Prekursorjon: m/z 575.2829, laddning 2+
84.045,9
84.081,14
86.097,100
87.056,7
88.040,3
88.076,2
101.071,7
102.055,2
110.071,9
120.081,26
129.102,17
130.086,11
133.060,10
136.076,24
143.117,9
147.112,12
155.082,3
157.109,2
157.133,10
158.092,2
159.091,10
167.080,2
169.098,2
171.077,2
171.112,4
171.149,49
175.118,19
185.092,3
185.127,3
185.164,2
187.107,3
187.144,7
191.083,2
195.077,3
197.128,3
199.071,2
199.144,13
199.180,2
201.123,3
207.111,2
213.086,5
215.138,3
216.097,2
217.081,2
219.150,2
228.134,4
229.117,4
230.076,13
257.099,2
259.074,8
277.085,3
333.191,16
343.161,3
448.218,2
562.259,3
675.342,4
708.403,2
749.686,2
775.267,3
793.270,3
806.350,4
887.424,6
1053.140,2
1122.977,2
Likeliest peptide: VVEM(ox)LNDWK [high, 99%]
Modified residues: oxidation on M4
Elemental formula: C51H80N12O16S
Theoretical neutral mass: 1148.5536 Da
Mass error: -2.0 ppm
Backbone bonds with an ion: 6 of 8
Protein: Redox-active protein (C_GCAxxG_C_C) (CDV28_1522, A0A521FYZ4)
Location: 218-226
Stretches of unproven order: E3-M4
Annotated peaks: [(84.045, "imm(E-H2O)"), (84.081, "imm(K-NH3)"), (86.097, "imm(L/I)"), (87.056, "imm(N)"), (88.040, "imm(D)"), (102.055, "imm(E)"), (129.102, "y1-H2O+"), (130.086, "y1-NH3+"), (147.112, "y1+"), (159.091, "imm(W)"), (171.149, "a2+"), (199.144, "b2+"), (201.123, "int. VE-CO"), (228.134, "int. LN"), (229.117, "int. VE"), (230.076, "int. ND"), (259.074, "int. EM(ox)-H2O"), (277.085, "int. EM(ox)"), (333.191, "y2+"), (343.161, "int. LND"), (448.218, "y3+"), (562.259, "y4+"), (675.342, "y5+"), (887.424, "y7-CH4SO+")]

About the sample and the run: Sample species: Candidatus Electronema. Sample details: material: freshwater sediment enrichment lysate. Digest: trypsin. Instrument used: Q Exactive. Charge deconvolution was applied to those fragments whose charge was readable.